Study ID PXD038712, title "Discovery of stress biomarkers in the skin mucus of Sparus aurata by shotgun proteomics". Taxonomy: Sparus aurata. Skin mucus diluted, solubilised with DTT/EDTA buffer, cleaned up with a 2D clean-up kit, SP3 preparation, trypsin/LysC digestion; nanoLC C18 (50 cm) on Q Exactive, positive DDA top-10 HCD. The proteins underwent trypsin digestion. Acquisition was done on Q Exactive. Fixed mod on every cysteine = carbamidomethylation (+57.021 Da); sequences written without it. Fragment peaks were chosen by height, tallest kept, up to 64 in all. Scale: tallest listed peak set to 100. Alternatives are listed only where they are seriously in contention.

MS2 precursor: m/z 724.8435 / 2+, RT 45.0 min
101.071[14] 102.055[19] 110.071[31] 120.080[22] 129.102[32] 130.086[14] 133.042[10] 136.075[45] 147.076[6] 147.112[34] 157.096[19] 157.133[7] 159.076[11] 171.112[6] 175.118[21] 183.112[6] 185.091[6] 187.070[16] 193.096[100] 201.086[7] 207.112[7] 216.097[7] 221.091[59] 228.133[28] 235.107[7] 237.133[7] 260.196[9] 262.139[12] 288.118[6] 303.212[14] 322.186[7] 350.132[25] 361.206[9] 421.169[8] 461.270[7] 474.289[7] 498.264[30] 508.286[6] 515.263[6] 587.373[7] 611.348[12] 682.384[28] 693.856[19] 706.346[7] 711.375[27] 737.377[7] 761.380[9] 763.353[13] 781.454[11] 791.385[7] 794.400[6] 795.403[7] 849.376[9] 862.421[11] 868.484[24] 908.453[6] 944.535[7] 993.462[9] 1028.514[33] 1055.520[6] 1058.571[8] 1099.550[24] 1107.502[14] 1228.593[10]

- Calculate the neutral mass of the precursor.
  Multiplying (m/z − 1.00728) by 2 gives a neutral mass of 1447.672 Da.

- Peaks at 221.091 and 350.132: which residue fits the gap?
  That is a gap of 129.041, so it matches glutamate (E) (residue mass 129.043).

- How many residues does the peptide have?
  It has 13 residues.

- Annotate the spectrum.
  147.11 = y(1)+ +K, 262.14 = y(2)+ +D, 361.21 = y(3)+ +V, 498.26 = y(4)+ +H, 611.35 = y(5)+ +L, 682.38 = y(6)+ +A, 781.45 = y(7)+ +V, 868.48 = y(8)+ +S, 1028.51 = y(9)+ +C, 1099.55 = y(10)+ +A, 1228.59 = y(11)+ +E, 221.09 = b(2)+ +GY, 350.13 = b(3)+ +E, 421.17 = b(4)+ +A, 129.10 = y(1)-H2O+, 130.09 = y(1)-NH3+, 193.10 = a(2)+, 171.11 = VA internal, 201.09 = EA internal, 237.13 = HV internal, 322.19 = ALH internal, 102.06 = Imm-E, 110.07 = Imm-H, 133.04 = Imm-C(cam), 136.08 = Imm-Y

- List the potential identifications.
    GYEACSVALHVDK (prob. 99%)

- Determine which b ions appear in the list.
  b2, b3 and b4.

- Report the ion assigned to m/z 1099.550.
  m/z 1099.550 represents y(10)+, namely the last 10 residues (ACSVALHVDK), charge 1+.

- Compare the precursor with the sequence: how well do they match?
  Theoretical m/z 724.8456; mass error -2.8 ppm.